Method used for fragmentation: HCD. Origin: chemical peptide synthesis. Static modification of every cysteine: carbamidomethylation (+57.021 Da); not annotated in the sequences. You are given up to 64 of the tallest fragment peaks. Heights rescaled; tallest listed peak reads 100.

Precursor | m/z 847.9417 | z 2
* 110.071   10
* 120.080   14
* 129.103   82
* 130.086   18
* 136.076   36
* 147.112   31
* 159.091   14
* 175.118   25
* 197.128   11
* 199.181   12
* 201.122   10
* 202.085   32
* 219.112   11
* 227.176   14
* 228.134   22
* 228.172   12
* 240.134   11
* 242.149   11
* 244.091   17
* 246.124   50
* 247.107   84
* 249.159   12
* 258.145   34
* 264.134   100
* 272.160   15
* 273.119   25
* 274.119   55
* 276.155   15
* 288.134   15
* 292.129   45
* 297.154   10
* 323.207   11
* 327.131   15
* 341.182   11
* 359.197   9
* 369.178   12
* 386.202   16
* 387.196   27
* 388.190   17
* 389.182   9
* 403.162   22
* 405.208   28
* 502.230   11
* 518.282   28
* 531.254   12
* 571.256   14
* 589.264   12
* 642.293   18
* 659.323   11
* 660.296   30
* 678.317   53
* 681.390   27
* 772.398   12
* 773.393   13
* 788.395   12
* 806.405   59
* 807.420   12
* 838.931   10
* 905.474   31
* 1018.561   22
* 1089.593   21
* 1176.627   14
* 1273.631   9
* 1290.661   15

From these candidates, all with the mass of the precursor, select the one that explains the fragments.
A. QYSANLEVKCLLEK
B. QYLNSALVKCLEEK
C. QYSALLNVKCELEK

QYLNSALVKCLEEK, listed as B. Matches among the b and y ions: 4 for A, 12 for B and 7 for C.

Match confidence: almost certain, 99%
Fragment annotation:
129.10	y1-H2O
130.09	y1-NH3
136.08	imm(Y)
147.11	y1
228.13	internal LN
228.17	internal VK
258.15	y2-H2O
264.13	a2
272.16	internal SAL
273.12	internal NSA
274.12	b2-H2O
276.16	y2
292.13	b2
386.20	internal LNSA
388.19	b3-NH3
403.16	internal CLE
405.21	b3
502.23	b4-NH3
518.28	y4
589.26	b5-NH3
660.30	b6-NH3
678.32	y5
772.40	b7-H2O
788.40	y6-H2O
806.41	y6
838.93	parent-H2O(2+)
905.47	y7
1018.56	y8
1089.59	y9
1176.63	y10
1273.63	y11-NH3
1290.66	y11